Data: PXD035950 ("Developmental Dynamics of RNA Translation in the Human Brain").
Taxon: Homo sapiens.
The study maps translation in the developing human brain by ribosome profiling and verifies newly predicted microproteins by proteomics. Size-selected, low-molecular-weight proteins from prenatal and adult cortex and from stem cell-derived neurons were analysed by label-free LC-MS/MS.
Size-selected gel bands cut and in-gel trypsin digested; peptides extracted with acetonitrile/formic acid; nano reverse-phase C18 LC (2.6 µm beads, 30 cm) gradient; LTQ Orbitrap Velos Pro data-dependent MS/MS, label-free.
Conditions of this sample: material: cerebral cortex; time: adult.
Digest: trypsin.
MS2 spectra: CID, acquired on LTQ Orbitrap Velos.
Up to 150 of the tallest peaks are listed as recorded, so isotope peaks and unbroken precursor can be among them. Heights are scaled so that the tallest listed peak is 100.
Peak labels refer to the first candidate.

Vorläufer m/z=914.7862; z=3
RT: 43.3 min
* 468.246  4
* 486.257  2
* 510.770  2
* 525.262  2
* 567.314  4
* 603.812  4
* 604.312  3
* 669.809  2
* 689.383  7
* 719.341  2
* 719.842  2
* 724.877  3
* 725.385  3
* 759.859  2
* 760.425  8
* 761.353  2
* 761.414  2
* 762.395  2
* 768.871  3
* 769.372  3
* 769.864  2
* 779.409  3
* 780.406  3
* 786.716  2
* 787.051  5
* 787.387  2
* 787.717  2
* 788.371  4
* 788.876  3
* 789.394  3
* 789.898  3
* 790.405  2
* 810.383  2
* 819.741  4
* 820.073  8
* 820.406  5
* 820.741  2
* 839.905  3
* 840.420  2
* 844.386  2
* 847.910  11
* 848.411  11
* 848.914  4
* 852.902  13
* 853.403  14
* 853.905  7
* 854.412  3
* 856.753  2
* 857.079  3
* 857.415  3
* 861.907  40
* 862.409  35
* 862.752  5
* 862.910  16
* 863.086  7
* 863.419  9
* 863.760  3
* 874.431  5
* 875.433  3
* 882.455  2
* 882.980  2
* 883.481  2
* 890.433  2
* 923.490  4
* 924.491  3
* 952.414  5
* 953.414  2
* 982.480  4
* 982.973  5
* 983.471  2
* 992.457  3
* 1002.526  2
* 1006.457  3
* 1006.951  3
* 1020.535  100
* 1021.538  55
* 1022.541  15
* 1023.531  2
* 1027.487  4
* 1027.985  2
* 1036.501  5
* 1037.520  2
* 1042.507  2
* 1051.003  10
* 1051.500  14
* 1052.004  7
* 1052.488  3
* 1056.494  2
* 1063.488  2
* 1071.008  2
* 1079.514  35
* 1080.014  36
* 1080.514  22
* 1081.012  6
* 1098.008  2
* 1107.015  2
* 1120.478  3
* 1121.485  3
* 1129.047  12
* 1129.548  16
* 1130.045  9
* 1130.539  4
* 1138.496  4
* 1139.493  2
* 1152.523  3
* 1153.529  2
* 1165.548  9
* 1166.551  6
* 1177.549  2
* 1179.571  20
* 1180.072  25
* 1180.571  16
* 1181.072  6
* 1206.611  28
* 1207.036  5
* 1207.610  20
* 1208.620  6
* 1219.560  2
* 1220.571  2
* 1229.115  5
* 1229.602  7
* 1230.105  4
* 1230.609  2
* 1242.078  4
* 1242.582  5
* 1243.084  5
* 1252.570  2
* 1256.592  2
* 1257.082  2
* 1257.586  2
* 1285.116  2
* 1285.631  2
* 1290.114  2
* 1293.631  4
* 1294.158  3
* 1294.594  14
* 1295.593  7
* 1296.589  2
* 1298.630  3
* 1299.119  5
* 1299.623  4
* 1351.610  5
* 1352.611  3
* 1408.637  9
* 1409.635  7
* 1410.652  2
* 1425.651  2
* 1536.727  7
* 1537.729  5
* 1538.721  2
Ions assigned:
y7 689.38
y8 +A 760.43
y9 +Y 923.49
y10 +P 1020.54
y10++ 510.77
y11 +W 1206.61
y11++ 603.81
y14++ +GGK 724.88
y15++ +E 789.39
y18++ +EQE 982.48
y19++ +H 1051.00
y20++ +G 1079.51
y21++ +V 1129.05
y22++ +T 1179.57
y23++ +V 1229.12
y23+++ 819.74
y24++ +E 1293.63
y24+++ 862.75
b5 486.26
b8 +VGH 779.41
b10 +EQ 1036.50
b11 +E 1165.55
b12 +E 1294.59
b13 +G 1351.61
b14 +G 1408.64
b15 +K 1536.73
b15++ 768.87
b16++ +W 861.91
b19++ +PYA 1027.49
b24++ 1242.08
b25++ +I 1298.63
y10-H2O 1002.53
y20-NH3++ 1071.01
y24-NH3++ 1285.12
b5-H2O 468.25
b6-H2O 567.31
b9-H2O 890.43
b15-H2O++ 759.86
b16-H2O++ 852.90
b18-H2O++ 982.97
b21-NH3++ 1098.01
b25-NH3++ 1290.11
y11++ isotope 604.31
b15++ isotope 769.37
b8 isotope 780.41
y15++ isotope 789.90
y15++ 2nd isotope 790.41
y23+++ isotope 820.07
y23+++ 2nd isotope 820.41
y23+++ 3rd isotope 820.74
b16-H2O++ isotope 853.40
b16-H2O++ 2nd isotope 853.91
b16-H2O++ 3rd isotope 854.41
b16++ isotope 862.41
b16++ 2nd isotope 862.91
y24+++ isotope 863.09
y24+++ 2nd isotope 863.42
y24+++ 3rd isotope 863.76
y9 isotope 924.49
b18-H2O++ isotope 983.47
y10 isotope 1021.54
y10 2nd isotope 1022.54
b19++ isotope 1027.99
y19++ isotope 1051.50
y19++ 2nd isotope 1052.00
y20++ isotope 1080.01
y20++ 2nd isotope 1080.51
y20++ 3rd isotope 1081.01
y21++ isotope 1129.55
y21++ 2nd isotope 1130.05
y21++ 3rd isotope 1130.54
b11 isotope 1166.55
y22++ isotope 1180.07
y22++ 2nd isotope 1180.57
y22++ 3rd isotope 1181.07
y11 isotope 1207.61
y11 2nd isotope 1208.62
b24++ isotope 1242.58
b24++ 2nd isotope 1243.08
b12 isotope 1295.59
b12 2nd isotope 1296.59
b13 isotope 1352.61
b14 isotope 1409.64
b15 isotope 1537.73
b15 2nd isotope 1538.72
Best hit: GVEVTVGHEQEEGGKWPYAGTAEAIK
Conf.: very strong
Error: +2.6 ppm
Intensity explained: 82%
Cleavages seen: 19 of 25
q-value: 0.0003
Protein's organism: Homo sapiens
Residues the ladder does not order: G1-V2, E9-Q10, G20-A24